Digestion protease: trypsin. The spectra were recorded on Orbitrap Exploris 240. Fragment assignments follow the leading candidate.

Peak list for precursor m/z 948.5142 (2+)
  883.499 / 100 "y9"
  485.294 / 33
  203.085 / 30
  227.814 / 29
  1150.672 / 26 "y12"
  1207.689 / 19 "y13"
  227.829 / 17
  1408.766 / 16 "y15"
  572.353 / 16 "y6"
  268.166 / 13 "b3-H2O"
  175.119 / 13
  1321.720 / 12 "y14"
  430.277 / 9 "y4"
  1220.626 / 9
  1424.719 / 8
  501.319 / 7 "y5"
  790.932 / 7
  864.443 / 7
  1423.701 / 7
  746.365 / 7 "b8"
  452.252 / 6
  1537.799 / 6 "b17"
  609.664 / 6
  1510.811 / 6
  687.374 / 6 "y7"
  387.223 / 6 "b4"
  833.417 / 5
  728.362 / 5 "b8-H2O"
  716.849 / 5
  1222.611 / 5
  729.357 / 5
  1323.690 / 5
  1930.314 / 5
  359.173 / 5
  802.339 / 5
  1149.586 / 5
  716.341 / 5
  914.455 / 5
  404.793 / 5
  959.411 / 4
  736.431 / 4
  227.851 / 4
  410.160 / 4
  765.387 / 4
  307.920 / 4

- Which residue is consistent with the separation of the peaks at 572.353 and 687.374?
  The gap is 115.021, which matches aspartate (D), residue mass 115.027.

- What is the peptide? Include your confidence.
  ATITTSNGPGIPVDAAALRA (99%)

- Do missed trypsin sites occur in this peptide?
  1: after R19.